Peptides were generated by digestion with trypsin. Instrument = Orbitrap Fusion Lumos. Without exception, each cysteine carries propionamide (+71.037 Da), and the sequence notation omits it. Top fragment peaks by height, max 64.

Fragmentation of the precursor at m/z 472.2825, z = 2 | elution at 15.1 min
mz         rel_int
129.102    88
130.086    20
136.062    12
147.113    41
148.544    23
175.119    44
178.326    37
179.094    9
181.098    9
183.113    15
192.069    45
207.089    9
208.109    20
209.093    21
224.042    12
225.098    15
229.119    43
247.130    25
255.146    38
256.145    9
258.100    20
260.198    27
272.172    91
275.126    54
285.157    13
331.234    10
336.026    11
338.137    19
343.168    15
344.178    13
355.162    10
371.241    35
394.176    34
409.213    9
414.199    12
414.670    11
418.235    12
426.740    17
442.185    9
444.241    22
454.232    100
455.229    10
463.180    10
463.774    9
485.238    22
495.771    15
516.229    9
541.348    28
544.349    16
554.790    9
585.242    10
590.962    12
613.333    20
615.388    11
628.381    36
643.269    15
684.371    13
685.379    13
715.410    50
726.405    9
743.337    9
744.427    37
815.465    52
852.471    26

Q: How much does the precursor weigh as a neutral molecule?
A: Neutral mass = 2 × (m/z − 1.00728) = 942.550 Da.

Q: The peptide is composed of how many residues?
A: 10 amino acid residues.

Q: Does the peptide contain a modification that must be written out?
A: None.

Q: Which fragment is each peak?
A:
ion	m/z
y1	147.113
y2	260.198
y3	331.234
y6	544.349
y7	615.388
y8	744.427
y9	815.465
b7	613.333
b8	684.371
y1-H2O	129.102
y1-NH3	130.086
b2-NH3	183.113
b5-NH3	454.232
prec-NH3^2	463.774
int. AAAA	285.157

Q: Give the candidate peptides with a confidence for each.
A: KAEAAAAALK
P(correct): 99%